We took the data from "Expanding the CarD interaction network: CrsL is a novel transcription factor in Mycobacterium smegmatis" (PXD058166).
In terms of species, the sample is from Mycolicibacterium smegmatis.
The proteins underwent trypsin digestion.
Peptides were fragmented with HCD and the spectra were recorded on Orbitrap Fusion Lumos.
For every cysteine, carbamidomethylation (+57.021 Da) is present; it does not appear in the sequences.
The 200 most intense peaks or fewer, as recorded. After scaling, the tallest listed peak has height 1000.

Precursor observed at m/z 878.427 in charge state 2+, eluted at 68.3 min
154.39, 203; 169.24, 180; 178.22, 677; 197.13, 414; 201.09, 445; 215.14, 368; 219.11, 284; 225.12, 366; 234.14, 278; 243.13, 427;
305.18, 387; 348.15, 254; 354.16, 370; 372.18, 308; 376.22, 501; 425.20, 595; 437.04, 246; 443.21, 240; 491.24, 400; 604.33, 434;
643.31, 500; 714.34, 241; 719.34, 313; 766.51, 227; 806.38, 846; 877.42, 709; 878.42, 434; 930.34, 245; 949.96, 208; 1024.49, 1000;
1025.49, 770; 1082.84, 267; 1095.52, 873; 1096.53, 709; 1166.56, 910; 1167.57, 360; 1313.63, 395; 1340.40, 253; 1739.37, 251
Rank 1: ELEAFAAFASDLDAASK
Chance of being right: 99%
Lower-ranked matches: none found
PTMs: none
Chemical formula: C78H118N18O28
Calculated monoisotopic mass: 1754.8363 Da
Cleavages seen: 12 of 16
From protein: ATP synthase subunit alpha (atpA, A0R202)
Peak labels: {"201.09": "int. EA", "215.14": "a(2)", "219.11": "int. AF", "225.12": "b(2)-H2O", "234.14": "y(2)", "243.13": "b(2)", "305.18": "y(3)", "348.15": "int. EAF", "354.16": "b(3)-H2O", "372.18": "b(3)", "376.22": "y(4)", "425.20": "b(4)-H2O", "443.21": "b(4)", "491.24": "y(5)", "604.33": "y(6)", "643.31": "b(6)-H2O", "714.34": "b(7)-H2O", "806.38": "y(8)", "878.42": "precursor++", "1024.49": "y(10)", "1025.49": "y(10) isotope", "1095.52": "y(11)", "1096.53": "y(11) isotope", "1166.56": "y(12)", "1167.57": "y(12) isotope", "1313.63": "y(13)"}